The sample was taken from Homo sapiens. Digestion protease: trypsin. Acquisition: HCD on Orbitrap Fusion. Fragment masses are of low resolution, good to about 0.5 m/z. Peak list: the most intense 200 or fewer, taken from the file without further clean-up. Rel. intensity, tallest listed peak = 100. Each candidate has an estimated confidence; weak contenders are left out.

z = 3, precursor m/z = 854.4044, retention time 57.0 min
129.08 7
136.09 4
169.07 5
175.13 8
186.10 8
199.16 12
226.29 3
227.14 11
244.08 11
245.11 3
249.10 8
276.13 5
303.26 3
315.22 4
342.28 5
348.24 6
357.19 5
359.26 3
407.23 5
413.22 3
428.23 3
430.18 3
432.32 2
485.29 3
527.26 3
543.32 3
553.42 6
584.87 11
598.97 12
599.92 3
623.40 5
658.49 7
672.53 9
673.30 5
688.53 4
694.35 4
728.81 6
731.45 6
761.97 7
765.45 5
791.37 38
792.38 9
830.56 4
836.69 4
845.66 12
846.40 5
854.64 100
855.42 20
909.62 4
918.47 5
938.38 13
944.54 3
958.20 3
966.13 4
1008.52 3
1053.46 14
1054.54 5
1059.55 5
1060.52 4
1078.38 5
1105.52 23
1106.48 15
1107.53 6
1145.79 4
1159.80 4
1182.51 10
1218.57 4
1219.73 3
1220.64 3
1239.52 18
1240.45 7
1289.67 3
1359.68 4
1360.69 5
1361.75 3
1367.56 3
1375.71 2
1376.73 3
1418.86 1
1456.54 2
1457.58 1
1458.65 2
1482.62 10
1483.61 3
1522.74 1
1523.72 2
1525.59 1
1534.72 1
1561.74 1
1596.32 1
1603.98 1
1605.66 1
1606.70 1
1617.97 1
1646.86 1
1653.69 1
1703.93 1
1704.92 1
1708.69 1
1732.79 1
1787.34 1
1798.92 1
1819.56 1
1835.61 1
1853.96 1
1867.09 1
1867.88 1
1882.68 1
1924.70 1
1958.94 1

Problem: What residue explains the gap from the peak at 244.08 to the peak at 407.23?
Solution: The peaks are 163.15 apart, matching tyrosine (Y) with residue mass 163.06.

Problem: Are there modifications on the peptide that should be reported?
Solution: No, none.

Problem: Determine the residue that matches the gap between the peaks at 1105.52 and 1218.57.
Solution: Peak-to-peak difference 113.05; matches leucine or isoleucine (L/I), residue mass 113.08.

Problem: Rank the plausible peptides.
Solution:
#1 DQYSHLLSDHFLPYQGHNSFR, probability 0.99

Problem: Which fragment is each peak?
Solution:
136.09	imm Y
175.13	y1
227.14	b2-NH3
244.08	b2
359.26	y6++
407.23	b3
553.42	y9++
598.97	b10++
672.53	b11++
728.81	b12++
845.66	y7
909.62	y15++
944.54	b8
966.13	y16++
1008.52	y8
1059.55	b9
1060.52	b9 iso1
1078.38	y18++
1105.52	y9
1106.48	y9 iso1
1159.80	y19++
1218.57	y10
1219.73	y10 iso1
1456.54	b12
1457.58	b12 iso1

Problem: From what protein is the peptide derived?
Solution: tRNA (guanine(10)-N(2))-methyltransferase TRMT11 (TRMT11, Q7Z4G4), residues 423 to 443.

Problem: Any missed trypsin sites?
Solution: Zero missed sites.

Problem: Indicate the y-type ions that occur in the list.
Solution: y1, y6, y7, y8, y9, y10, y15, y16, y18 and y19.

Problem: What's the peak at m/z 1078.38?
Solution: At m/z 1078.38 the ion is y18++, which denotes the last 18 residues (SHLLSDHFLPYQGHNSFR), charge 2+.